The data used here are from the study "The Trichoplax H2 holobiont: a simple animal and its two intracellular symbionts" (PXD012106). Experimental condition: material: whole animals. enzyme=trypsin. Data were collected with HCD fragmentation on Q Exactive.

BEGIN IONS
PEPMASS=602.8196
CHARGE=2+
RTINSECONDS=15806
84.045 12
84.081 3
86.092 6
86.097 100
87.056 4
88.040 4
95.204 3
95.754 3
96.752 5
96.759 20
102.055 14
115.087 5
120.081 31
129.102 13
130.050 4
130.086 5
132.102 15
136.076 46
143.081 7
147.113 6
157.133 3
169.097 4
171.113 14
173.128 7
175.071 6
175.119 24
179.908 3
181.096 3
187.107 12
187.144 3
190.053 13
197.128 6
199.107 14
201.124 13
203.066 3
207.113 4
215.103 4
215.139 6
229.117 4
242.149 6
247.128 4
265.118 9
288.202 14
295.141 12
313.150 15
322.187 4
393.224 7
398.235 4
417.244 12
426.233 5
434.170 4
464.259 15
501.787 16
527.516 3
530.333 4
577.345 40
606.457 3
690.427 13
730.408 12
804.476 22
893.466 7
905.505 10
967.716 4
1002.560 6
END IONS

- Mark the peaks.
  86.10 -> immonium L/I; 577.35 -> y5; 120.08 -> immonium F; 175.12 -> y1; 804.48 -> y7; 501.79 -> y9^2; 313.15 -> PTN internal; 464.26 -> y4; 199.11 -> PT internal; 171.11 -> PT-CO internal; 690.43 -> y6; 295.14 -> PTN-H2O internal; 905.51 -> y8; 393.22 -> y3; 1002.56 -> y9; 175.07 -> a2; 88.04 -> a1; 322.19 -> y2; 87.06 -> immonium N; 181.10 -> PT-H2O internal; 203.07 -> b2

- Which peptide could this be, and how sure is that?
    DSPTNILAAFR, high
Further peaks fit a co-eluting peptide: AAVPSGASTGIYEALELR (3+), giving 143.08 -> b2; 242.15 -> b3; 288.20 -> y2; 417.24 -> y3; 426.23 -> b5; 730.41 -> y6; 893.47 -> y7